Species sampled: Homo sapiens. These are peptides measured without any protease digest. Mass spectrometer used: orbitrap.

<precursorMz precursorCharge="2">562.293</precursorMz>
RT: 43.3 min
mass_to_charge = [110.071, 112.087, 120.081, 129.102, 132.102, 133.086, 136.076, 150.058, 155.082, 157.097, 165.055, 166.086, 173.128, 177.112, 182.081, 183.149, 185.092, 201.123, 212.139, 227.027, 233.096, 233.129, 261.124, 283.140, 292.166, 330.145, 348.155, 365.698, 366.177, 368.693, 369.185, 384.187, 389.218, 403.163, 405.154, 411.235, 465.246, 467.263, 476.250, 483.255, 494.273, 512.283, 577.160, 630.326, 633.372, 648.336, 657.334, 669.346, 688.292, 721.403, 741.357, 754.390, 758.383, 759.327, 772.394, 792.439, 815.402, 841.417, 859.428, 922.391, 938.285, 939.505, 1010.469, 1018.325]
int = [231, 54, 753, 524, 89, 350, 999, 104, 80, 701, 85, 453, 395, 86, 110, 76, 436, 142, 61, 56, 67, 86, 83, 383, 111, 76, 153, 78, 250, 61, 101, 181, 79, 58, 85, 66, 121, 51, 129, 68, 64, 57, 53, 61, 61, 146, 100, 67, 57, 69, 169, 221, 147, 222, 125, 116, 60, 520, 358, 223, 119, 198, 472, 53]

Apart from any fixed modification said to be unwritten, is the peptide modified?
No modifications to list.

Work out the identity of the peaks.
136.076 -> immonium Y | 120.081 -> immonium F | 157.097 -> a2 | 841.417 -> b8-H2O | 166.086 -> y1 | 185.092 -> b2 | 173.128 -> int. TV-CO | 283.140 -> int. PGQ | 859.428 -> b8 | 384.187 -> int. PGQT | 741.357 -> b7-NH3 | 348.155 -> b3 | 758.383 -> b7 | 648.336 -> y6 | 201.123 -> int. TV | 476.250 -> b4 | 292.166 -> int. YK | 233.129 -> int. PY-CO | 261.124 -> int. PY | 155.082 -> int. PG | 389.218 -> int. PYK | 330.145 -> b3-H2O | 483.255 -> int. PGQTV | 411.235 -> int. KPGQ | 630.326 -> b6

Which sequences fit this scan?
SPYKPGQTVF (prob. 99%)

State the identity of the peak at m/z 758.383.
m/z 758.383 is assigned as b7, that is, the first 7 residues (SPYKPGQ), charge 1+.

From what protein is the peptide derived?
Zinc finger protein 503 (ZNF503, Q96F45), residues 341 to 350.